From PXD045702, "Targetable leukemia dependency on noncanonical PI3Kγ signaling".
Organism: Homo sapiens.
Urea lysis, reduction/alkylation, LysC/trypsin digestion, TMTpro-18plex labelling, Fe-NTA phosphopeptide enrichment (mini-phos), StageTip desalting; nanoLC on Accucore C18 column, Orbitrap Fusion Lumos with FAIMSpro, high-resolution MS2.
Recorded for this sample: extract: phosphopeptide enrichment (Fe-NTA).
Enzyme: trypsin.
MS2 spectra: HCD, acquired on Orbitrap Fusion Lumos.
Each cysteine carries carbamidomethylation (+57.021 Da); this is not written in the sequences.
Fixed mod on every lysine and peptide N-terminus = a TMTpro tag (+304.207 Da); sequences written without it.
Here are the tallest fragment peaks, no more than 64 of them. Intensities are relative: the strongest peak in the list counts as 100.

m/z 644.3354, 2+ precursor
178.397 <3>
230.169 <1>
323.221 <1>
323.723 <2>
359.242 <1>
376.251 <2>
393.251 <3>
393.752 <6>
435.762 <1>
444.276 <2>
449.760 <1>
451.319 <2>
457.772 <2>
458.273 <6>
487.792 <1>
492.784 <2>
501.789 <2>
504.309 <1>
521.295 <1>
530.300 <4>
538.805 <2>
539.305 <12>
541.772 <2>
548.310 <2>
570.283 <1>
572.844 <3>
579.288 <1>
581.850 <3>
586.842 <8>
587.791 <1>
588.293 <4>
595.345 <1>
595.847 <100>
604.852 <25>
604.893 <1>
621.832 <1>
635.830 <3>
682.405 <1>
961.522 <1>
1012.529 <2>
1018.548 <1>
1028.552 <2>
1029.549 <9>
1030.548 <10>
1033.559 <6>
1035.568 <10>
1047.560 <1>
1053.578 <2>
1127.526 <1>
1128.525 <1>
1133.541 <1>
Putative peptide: ALRAS[Phospho]ESGI
Estimated confidence: 90%
PTMs: phosphorylation on S5 | Precursor mass error: +0.5 ppm | Share of listed intensity explained: 6% | Source protein: Adhesion G protein-coupled receptor E5 (ADGRE5, P48960) | Protein positions: 827-835 | Observed mass: 1286.656 Da | Residues the ladder does not order: L2-E6, S7-I9
Peaks accounted for: precursor-17(2+) = 635.830, b5-98(2+) = 393.251, b7-17(2+) = 541.772, b6-98(2+) = 457.772, b1 = 376.251, b6 = 1012.529, b8-17(2+) = 570.283, precursor-98(2+) = 595.345